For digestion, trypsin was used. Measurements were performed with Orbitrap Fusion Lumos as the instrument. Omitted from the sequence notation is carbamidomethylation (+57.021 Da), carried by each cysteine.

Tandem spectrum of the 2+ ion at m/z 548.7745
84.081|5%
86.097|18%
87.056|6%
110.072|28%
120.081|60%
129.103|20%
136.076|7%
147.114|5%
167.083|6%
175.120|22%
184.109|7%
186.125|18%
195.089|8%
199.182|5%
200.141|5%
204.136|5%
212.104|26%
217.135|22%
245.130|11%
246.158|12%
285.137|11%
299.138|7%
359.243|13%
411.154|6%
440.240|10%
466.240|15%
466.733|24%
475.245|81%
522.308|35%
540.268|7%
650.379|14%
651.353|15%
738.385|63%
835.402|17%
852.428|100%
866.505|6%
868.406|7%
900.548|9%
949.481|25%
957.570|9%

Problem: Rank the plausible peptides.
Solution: FPNSEYIAR
Assignment confidence: very high, 99%
Other contenders: none close

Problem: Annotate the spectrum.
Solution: 852.428 -> y7; 475.245 -> y8^2; 738.385 -> y6; 120.081 -> imm F; 522.308 -> y4; 212.104 -> internal PN; 949.481 -> y8; 466.733 -> y8-NH3^2; 217.135 -> a2; 175.120 -> y1; 86.097 -> imm L/I; 835.402 -> y7-NH3; 651.353 -> y5; 466.240 -> y8-H2O^2; 359.243 -> y3; 246.158 -> y2; 245.130 -> b2; 136.076 -> imm Y; 184.109 -> internal PN-CO; 540.268 -> parent-NH3^2; 299.138 -> internal PNS; 87.056 -> imm N

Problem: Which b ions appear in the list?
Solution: b2.

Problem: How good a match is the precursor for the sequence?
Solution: Expected m/z 548.7747; deviation -0.4 ppm.